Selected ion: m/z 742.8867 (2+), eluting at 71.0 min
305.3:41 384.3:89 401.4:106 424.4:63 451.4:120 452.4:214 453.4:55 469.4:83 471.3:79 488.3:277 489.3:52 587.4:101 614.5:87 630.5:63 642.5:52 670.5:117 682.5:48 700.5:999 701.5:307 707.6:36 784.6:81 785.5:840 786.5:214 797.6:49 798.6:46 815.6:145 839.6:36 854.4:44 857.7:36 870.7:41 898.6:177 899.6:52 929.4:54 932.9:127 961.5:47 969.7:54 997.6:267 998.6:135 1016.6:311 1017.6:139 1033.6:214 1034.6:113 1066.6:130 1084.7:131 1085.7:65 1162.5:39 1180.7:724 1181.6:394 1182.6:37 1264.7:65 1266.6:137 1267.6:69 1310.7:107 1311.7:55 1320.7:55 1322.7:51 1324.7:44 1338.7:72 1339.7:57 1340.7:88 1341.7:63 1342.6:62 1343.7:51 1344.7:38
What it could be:
#1 [iTRAQ8plex]-FW[Dioxidation]DLVSPER - 90%
PTMs: an iTRAQ 8-plex tag on the N-terminus and dioxidation on W2
Elemental formula: C61[13C]7H101N16[15N]O20
Theoretical neutral mass: 1483.7614 Da
Precursor mass error: -1.7 ppm
From protein: Phosphoinositide 3-kinase regulatory subunit 4 (Pik3r4, P0C0R5)
Residues: 1267-1275
Neutral mass: 1483.759 Da
Assigned peaks: y3 +PER = 401.4, y4 +S = 488.3, y5 +V = 587.4, y6 +L = 700.5, y7 +D = 815.6, y8 +W[Dioxidation] = 1033.6, b1 +[iTRAQ8plex]-F = 452.4, b2 +W[Dioxidation] = 670.5, b3 +D = 785.5, b4 +L = 898.6, b5 +V = 997.6, b6 +S = 1084.7, b8 +PE = 1310.7, y3-NH3 = 384.3, y4-NH3 = 471.3, y6-H2O = 682.5, y7-H2O = 797.6, y8-NH3 = 1016.6, b6-H2O = 1066.6, a1 = 424.4, a2 = 642.5, a5 = 969.7, b1 13C = 453.4, y4 13C = 489.3, y6 13C = 701.5, b3 13C = 786.5, b4 13C = 899.6, b5 13C = 998.6, y8-NH3 13C = 1017.6, y8 13C = 1034.6, b6 13C = 1085.7, b8 13C = 1311.7

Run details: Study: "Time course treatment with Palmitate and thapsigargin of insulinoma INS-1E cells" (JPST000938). Origin (species): Rattus rattus. The sample: material: INS-1E insulinoma cells; strain: INS-1E. Peptides were produced with trypsin as the protease. Instrument used: LTQ Orbitrap Velos. Fragmentation used: CID. Fragment m/z values are accurate only to about 0.5.